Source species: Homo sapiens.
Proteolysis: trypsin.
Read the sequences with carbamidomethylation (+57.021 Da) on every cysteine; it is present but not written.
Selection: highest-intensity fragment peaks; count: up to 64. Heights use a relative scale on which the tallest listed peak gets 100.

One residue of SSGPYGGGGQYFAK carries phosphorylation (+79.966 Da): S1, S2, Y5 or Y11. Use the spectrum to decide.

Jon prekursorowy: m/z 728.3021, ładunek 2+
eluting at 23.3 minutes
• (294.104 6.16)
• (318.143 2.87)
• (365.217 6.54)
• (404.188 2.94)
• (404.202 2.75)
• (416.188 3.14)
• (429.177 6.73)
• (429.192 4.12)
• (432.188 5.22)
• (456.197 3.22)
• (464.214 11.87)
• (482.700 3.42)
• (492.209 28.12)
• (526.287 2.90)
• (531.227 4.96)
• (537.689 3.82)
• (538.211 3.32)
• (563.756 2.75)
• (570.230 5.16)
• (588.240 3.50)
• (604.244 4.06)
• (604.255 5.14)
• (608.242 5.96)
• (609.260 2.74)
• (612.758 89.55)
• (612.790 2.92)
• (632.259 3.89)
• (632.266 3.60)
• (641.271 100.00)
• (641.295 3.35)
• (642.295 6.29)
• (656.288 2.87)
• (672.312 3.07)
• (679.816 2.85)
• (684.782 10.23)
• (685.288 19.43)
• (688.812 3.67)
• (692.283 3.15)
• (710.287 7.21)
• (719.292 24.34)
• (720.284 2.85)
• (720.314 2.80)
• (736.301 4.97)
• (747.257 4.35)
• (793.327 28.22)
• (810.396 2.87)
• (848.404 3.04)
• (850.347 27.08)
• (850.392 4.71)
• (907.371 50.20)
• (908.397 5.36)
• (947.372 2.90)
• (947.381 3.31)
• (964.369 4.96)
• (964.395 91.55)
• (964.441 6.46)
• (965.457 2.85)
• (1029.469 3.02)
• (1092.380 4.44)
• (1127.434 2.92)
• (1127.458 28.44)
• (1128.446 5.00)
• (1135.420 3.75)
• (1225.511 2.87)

The site is Y11, and the peptide is written SSGPYGGGGQY[Phospho]FAK. A modification at Y11 accounts for y6 at 793.327, y8 at 907.371 and y9 at 964.395, whereas one at Y5 does not. Y11 fits y11^2 at 612.758, y12^2 at 641.271 and y9 at 964.395; the alternative, S2, fails to. Compatible with y11^2 at 612.758, y12^2 at 641.271 and y9 at 964.395: Y11. Not compatible: S1.

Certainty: 99%
Explained peaks:
641.271,y12^2
964.395,y9
612.758,y11^2
907.371,y8
1127.458,y10
793.327,y6
492.209,b5
850.347,y7
719.292,p-H2O^2
464.214,a5
684.782,y13^2
365.217,y3
608.242,y4
432.188,int. PYGGG
736.301,y5
531.227,b6-H2O
604.244,y11-NH3^2
588.240,b7-H2O
482.700,y9^2
947.372,y9-NH3
318.143,int. GPY
720.284,b9